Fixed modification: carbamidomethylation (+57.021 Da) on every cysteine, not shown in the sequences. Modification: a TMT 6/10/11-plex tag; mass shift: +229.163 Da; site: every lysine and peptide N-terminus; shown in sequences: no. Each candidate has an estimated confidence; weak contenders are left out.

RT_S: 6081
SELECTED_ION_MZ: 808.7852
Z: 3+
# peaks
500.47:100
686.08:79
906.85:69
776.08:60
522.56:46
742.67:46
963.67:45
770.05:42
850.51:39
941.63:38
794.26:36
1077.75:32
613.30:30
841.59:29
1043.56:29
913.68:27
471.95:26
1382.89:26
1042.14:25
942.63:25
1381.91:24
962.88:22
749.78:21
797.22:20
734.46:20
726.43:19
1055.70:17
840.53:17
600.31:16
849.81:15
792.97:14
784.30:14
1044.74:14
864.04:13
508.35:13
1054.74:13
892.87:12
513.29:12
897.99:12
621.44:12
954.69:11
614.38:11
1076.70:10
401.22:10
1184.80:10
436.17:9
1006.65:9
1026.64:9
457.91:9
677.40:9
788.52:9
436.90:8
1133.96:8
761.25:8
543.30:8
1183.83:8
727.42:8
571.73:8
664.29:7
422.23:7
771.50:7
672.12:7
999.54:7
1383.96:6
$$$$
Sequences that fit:
* RTQQQATPTELTNLLPERV (very high)
Chemical formula: C101[13C]4H179N30[15N]O34; Calculated monoisotopic mass: 2423.3335 Da; Mass error: +0.1 ppm; Share of listed intensity explained: 47%; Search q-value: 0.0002; Protein match: MIP plasma membrane transporter (PAPYR_2035, A0ABQ8UVS4); Protein positions: 302-320; Observed mass: 2423.334 Da
Peak assignments: 500.47 [y4], 613.30 [y5], 840.53 [y7], 941.63 [y8], 1054.74 [y9], 1183.83 [y10], 1381.91 [y12], 1043.56 [b7], 522.56 [b7²⁺], 621.44 [b9²⁺], 686.08 [b10²⁺], 742.67 [b11²⁺], 792.97 [b12²⁺], 906.85 [b14²⁺], 770.05 [b18³⁺], 1026.64 [b7-NH3], 726.43 [y6 or b4-NH3], 614.38 [y5 13C], 1044.74 [b7 13C], 1382.89 [y12 13C]

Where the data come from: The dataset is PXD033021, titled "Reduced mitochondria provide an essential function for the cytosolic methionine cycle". The sample is from Paratrimastix pyriformis. Recorded for this sample: material: cells; tmt channels: differential centrifugation subcellular fractions (LOPIT). The digesting enzyme was trypsin. How were the spectra acquired? On Orbitrap Fusion, using CID. The fragment scans are low resolution (about ±0.5 m/z).